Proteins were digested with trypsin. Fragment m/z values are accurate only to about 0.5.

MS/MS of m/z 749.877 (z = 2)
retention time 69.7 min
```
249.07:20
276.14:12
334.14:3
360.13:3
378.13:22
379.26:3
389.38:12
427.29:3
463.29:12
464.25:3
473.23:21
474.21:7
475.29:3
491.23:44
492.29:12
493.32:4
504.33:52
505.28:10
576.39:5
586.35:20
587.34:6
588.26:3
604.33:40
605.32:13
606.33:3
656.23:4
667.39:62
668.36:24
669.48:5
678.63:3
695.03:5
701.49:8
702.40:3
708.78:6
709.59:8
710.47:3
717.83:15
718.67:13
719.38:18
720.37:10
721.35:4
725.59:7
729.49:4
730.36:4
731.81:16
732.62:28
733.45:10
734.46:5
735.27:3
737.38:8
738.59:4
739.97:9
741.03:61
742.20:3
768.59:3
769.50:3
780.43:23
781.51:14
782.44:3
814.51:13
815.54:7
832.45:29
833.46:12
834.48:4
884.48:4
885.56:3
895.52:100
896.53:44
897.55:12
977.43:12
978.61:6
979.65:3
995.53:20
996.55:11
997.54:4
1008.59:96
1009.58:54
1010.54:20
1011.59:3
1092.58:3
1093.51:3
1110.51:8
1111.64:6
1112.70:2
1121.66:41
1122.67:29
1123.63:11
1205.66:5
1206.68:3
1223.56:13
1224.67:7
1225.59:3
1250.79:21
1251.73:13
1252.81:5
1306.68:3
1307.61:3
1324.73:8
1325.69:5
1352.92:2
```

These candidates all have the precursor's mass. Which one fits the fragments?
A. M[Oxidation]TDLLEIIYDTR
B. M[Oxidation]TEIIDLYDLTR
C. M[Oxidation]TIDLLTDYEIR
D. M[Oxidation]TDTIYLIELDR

B. Count of matched b and y ions: 9 for A, 19 for B, 4 for C and 5 for D.

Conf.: secure, 99%
Matched peaks: 895.52 -> y7; 1008.59 -> y8; 667.39 -> y5; 741.03 -> parent-H2O²⁺; 1009.58 -> y8 M+1; 504.33 -> y4; 491.23 -> b4; 896.53 -> y7 M+1; 1121.66 -> y9; 604.33 -> b5; 832.45 -> b7; 1122.67 -> y9 M+1; 668.36 -> y5 M+1; 780.43 -> y6; 378.13 -> b3; 473.23 -> b4-H2O; 1250.79 -> y10; 586.35 -> b5-H2O; 995.53 -> b8; 249.07 -> b2; 719.38 -> b6; 781.51 -> y6 M+1; 1251.73 -> y10 M+1; 814.51 -> b7-H2O; 1223.56 -> b10; 605.32 -> b5 M+1; 276.14 -> y2; 977.43 -> b8-H2O; 492.29 -> b4 M+1; 833.46 -> b7 M+1; 389.38 -> y3; 463.29 -> a4; 996.55 -> b8 M+1; 505.28 -> y4 M+1; 720.37 -> b6 M+1; 1324.73 -> b11; 1110.51 -> b9; 815.54 -> b7-H2O M+1; 1224.67 -> b10 M+1; 978.61 -> b8-H2O M+1; 1111.64 -> b9 M+1; 1205.66 -> b10-H2O; 1325.69 -> b11 M+1; 576.39 -> a5; 1206.68 -> b10-H2O M+1; 1092.58 -> b9-H2O; 360.13 -> b3-H2O; 1306.68 -> b11-H2O; 379.26 -> b3 M+1